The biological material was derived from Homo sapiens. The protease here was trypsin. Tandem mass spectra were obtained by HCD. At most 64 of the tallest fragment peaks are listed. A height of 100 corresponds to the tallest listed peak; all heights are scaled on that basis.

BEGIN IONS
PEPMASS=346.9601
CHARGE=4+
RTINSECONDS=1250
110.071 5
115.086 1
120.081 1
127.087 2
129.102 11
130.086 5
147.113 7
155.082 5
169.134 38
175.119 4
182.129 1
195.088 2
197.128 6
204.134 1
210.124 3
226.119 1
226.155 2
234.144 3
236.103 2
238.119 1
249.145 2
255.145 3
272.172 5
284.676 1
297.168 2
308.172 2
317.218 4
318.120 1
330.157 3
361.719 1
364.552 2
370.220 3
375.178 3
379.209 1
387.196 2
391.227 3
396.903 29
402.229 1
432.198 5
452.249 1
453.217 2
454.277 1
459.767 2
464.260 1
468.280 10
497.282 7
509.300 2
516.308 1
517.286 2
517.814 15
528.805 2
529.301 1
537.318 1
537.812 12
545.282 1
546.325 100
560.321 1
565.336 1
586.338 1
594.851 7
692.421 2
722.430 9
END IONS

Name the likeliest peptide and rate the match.
PVPGVGRPKPQPR
Confidence: near certain

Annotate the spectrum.
546.325 y10^2, 169.134 a2, 396.903 y11^3, 517.814 y9^2, 537.812 y10-NH3^2, 468.280 y8^2, 722.430 y6, 497.282 y4, 594.851 y11^2, 197.128 b2, 155.082 internal PG, 272.172 y2, 175.119 y1, 255.145 y2-NH3, 370.220 internal GVGR, 127.087 internal PG-CO, 249.145 y4^2, 459.767 y8-NH3^2, 226.155 internal PK, 509.300 y9-NH3^2, 364.552 y10^3, 361.719 y6^2, 226.119 internal PQ, 586.338 y11-NH3^2

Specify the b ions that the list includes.
b2.

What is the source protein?
Unconventional myosin-If (MYO1F, O00160), residues 1028 to 1040.

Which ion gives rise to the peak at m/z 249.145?
That peak, m/z 249.145, is y4^2: the last 4 residues (PQPR), charge 2+.

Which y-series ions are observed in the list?
y1, y2, y4, y6, y8, y9, y10 and y11.